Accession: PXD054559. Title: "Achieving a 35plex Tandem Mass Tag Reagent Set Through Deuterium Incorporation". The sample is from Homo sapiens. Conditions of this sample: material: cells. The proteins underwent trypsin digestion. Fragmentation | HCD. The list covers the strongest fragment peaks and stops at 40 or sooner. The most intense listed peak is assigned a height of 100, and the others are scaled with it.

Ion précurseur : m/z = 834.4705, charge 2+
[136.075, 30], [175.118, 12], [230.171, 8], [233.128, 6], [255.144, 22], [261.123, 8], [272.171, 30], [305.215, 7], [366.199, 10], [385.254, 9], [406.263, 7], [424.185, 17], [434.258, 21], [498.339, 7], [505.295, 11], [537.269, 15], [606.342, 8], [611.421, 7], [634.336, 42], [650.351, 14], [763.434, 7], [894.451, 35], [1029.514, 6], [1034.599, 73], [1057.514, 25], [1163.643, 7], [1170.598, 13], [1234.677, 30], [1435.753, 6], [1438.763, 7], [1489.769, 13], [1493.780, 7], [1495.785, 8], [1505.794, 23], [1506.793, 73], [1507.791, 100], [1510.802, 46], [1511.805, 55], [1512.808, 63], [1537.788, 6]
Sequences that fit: {"(tmtpro)-EAEPYYLLLPR": 0.99}
Mods: a TMTpro tag on the N-terminus | Formula: C73[13C]7H123N15[15N]2O21 | Calculated monoisotopic mass: 1666.9255 Da | Share of listed intensity explained: 53% | Source protein: Autophagy protein 5 (ATG5, Q9H1Y0) | Position in protein: 31-41 | Protein's organism: Homo sapiens
Peak labels: y8 at 1034.599, b3 at 634.336, b5 at 894.451, y10 at 1234.677, Y immonium at 136.075, y2 at 272.171, b6 at 1057.514, y2-NH3 at 255.144, b1 at 434.258, int(PYY) at 424.185, int(PYYL) at 537.269, int(PYYLL) at 650.351, b7 at 1170.598, y1 at 175.118, b2 at 505.295, y3 at 385.254, int(PY) at 261.123, a3 at 606.342, y9 at 1163.643, int(PYYLLL) at 763.434, cleaved tag at 305.215, y4 at 498.339, y5 at 611.421, a1 at 406.263, a6 at 1029.514, int(PY-CO) at 233.128